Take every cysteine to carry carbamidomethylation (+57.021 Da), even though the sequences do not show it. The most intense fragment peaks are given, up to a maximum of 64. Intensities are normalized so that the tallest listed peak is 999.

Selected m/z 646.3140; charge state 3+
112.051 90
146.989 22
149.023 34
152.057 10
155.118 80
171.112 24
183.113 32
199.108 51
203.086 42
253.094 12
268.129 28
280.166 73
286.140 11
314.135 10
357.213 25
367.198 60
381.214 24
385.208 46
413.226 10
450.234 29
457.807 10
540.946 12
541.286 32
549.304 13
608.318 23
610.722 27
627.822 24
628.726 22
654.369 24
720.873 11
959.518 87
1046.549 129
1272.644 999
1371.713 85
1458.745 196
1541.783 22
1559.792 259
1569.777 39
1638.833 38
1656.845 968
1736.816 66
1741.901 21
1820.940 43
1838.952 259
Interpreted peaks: internal PT-28 171.112, b2-98 183.113, internal PT 199.108, a2 253.094, internal PTS-18 268.129, b3-98 280.166, internal PTS 286.140, internal PES 314.135, b4-98 381.214, internal PTSV 385.208, y3 413.226, y4 541.286, y11-18^2 627.822, y5 654.369, y13-18^2 720.873, y8 959.518, y9 1046.549, y11 1272.644, y12 1371.713, y13 1458.745, y14-18 1541.783, y14 1559.792, y15-18 1638.833, y15 1656.845
Best match: S[Phospho]LPTSVPESPAHLQHTR, probability 0.75; alternatively SLPTS[Phospho]VPESPAHLQHTR, probability 0.20
Localization is not certain.
Species: Exaiptasia diaphana

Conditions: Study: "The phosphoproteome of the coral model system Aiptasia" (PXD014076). Sampled organism(s): Exaiptasia diaphana. Experimental condition: material: whole anemones; extract: TiO2 phosphopeptide enrichment after high pH fractionation. Enzymatic digestion was performed using trypsin. Fragment m/z values are singly charged equivalents where a charge could be assigned, and as recorded otherwise.